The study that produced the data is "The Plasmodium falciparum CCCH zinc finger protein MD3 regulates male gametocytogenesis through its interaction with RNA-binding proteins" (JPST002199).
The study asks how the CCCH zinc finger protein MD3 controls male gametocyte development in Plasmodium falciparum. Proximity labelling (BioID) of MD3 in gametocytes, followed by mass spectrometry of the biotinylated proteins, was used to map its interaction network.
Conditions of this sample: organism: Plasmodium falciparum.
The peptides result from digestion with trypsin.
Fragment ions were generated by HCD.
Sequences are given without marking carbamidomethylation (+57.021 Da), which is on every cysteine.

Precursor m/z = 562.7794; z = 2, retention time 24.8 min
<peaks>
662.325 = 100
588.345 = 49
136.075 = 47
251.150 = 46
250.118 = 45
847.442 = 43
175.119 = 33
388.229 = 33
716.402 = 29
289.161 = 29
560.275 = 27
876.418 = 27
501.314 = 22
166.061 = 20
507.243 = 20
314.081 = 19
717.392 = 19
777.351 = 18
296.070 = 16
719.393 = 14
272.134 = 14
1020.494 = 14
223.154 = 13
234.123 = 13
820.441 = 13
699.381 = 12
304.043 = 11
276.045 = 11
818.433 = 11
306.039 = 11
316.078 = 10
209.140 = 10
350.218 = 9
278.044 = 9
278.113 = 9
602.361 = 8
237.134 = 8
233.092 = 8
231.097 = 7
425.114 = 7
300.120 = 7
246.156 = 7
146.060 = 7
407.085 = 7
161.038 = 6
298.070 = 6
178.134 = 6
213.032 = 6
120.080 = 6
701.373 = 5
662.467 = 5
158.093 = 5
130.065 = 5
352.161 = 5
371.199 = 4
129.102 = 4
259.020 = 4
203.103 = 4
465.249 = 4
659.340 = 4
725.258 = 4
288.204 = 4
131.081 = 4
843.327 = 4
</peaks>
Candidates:
1. NYMNTNVIR (prob. 99%)
Molecular formula: C47H77N15O15S
Mass error: -0.2 ppm
Residues the ladder does not order: N1-Y2, N6-V7
Identified fragments:
<peaks>
662.325 = 100 unknown
588.345 = 49 unknown
136.075 = 47 immonium Y
251.150 = 46 unknown
250.118 = 45 a2+
847.442 = 43 y7+
175.119 = 33 y1+
388.229 = 33 unknown
716.402 = 29 y6+
289.161 = 29 unknown
560.275 = 27 unknown
876.418 = 27 unknown
501.314 = 22 y4+
166.061 = 20 unknown
507.243 = 20 unknown
314.081 = 19 unknown
717.392 = 19 unknown
777.351 = 18 unknown
296.070 = 16 unknown
719.393 = 14 unknown
272.134 = 14 unknown
1020.494 = 14 unknown
223.154 = 13 unknown
234.123 = 13 unknown
820.441 = 13 unknown
699.381 = 12 y6-NH3+
304.043 = 11 unknown
276.045 = 11 unknown
818.433 = 11 unknown
306.039 = 11 unknown
316.078 = 10 unknown
209.140 = 10 unknown
350.218 = 9 unknown
278.044 = 9 unknown
278.113 = 9 b2+
602.361 = 8 y5+
237.134 = 8 unknown
233.092 = 8 unknown
231.097 = 7 unknown
425.114 = 7 unknown
300.120 = 7 unknown
246.156 = 7 unknown
146.060 = 7 unknown
407.085 = 7 unknown
161.038 = 6 unknown
298.070 = 6 unknown
178.134 = 6 unknown
213.032 = 6 unknown
120.080 = 6 unknown
701.373 = 5 unknown
662.467 = 5 unknown
158.093 = 5 y1-NH3+
130.065 = 5 unknown
352.161 = 5 unknown
371.199 = 4 unknown
129.102 = 4 unknown
259.020 = 4 unknown
203.103 = 4 unknown
465.249 = 4 unknown
659.340 = 4 unknown
725.258 = 4 unknown
288.204 = 4 y2+
131.081 = 4 unknown
843.327 = 4 unknown
</peaks>